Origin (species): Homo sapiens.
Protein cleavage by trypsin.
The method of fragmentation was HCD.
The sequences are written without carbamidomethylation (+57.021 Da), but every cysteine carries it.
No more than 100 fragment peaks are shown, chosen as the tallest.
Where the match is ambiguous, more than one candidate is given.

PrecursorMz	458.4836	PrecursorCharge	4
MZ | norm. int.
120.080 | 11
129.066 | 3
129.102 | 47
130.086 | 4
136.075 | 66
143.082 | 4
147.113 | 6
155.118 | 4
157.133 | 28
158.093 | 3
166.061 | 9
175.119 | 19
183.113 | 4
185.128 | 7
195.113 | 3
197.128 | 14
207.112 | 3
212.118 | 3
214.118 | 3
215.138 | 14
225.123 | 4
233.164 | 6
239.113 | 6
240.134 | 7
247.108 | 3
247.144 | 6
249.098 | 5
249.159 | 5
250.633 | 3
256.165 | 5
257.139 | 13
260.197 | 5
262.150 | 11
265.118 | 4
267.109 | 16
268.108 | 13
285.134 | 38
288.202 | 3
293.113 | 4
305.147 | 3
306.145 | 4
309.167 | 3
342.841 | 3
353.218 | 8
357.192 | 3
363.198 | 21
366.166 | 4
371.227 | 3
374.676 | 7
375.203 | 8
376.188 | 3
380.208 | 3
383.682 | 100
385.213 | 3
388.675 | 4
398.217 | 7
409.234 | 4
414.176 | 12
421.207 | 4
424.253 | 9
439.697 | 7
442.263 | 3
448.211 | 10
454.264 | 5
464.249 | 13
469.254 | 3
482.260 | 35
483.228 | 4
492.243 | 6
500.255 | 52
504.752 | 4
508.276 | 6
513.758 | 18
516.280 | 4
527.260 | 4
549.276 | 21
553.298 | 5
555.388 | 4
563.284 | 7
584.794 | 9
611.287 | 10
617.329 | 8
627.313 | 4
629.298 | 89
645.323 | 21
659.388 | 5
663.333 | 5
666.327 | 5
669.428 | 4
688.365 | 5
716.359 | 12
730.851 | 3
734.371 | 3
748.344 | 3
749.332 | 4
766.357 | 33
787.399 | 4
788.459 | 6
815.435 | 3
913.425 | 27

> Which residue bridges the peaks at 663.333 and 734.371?
A residue mass of 71.037, that of alanine (A), matches the observed gap of 71.038.

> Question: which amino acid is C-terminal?
Arginine, i.e. R.

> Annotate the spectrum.
m/z 120.08: imm F
m/z 136.08: imm Y
m/z 143.08: int(AA)
m/z 157.13: int(AI-CO)
m/z 158.09: y1-NH3
m/z 175.12: y1
m/z 185.13: int(AI)
m/z 215.14: a2
m/z 225.12: b2-H2O
m/z 239.11: int(HT)
m/z 249.10: int(HE-H2O)
m/z 250.63: y4^2
m/z 256.17: int(AAI)
m/z 257.14: int(FH-CO)
m/z 262.15: y2
m/z 265.12: int(EY-CO)
m/z 267.11: int(HE)
m/z 285.13: int(FH)
m/z 293.11: int(EY)
m/z 305.15: y7^3
m/z 306.15: y5-H2O^2
m/z 342.84: y8^3
m/z 353.22: b3-H2O
m/z 363.20: y3
m/z 371.23: b3
m/z 374.68: y6-H2O^2
m/z 383.68: y6^2
m/z 398.22: int(IFH)
m/z 414.18: int(FHE)
m/z 421.21: int(KEY)
m/z 448.21: y7-H2O^2
m/z 469.25: int(AIFH)
m/z 482.26: b4-H2O
m/z 483.23: y4-NH3
m/z 492.24: int(KEYA)
m/z 500.26: y4
m/z 504.75: y8-H2O^2
m/z 513.76: y8^2
m/z 527.26: int(IFHE)
m/z 549.28: y9^2
m/z 584.79: y10^2
m/z 611.29: y5-H2O
m/z 629.30: y5
m/z 645.32: b5-H2O
m/z 663.33: b5
m/z 666.33: b11^2
m/z 716.36: b6-H2O
m/z 730.85: y12^2
m/z 734.37: b6
m/z 748.34: y6-H2O
m/z 749.33: y6-NH3
m/z 766.36: y6
m/z 787.40: b7-H2O
m/z 913.43: y7

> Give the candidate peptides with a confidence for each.
EIKEYAAIFHEHTSR [99%]